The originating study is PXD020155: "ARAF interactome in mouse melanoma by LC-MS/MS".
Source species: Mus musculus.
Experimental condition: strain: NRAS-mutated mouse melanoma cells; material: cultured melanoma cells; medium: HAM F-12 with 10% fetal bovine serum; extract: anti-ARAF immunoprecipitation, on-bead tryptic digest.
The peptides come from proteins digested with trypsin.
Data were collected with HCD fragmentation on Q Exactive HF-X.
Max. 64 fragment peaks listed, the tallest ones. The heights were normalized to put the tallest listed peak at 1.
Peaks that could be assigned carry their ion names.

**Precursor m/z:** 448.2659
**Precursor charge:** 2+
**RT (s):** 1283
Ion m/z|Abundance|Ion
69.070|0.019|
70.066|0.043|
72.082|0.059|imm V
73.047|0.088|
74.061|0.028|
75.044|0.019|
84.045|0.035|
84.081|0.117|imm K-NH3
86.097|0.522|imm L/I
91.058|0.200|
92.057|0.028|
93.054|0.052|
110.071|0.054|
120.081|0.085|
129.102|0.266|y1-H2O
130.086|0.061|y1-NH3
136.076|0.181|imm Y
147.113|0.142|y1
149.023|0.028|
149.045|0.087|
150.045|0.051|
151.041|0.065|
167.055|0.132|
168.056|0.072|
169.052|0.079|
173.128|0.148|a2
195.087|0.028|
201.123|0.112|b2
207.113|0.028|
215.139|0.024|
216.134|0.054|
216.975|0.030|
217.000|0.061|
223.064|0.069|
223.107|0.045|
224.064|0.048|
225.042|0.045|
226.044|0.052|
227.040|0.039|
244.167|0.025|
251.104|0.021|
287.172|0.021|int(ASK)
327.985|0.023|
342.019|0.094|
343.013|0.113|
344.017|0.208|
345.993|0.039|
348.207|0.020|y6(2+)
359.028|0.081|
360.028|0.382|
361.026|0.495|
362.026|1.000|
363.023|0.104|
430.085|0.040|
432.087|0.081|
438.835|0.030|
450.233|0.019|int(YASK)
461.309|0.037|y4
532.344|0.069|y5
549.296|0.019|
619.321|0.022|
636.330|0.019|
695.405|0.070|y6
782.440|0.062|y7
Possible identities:
* ISYASKVK (prob. 99%)
Calculated monoisotopic mass: 894.5175 Da; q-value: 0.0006; Source protein: FMR1-interacting protein NUFIP2 (Nufip2, Q5F2E7); Protein's organism: Mus musculus; Precursor neutral mass: 894.517 Da; Order taken from the database: S5-V7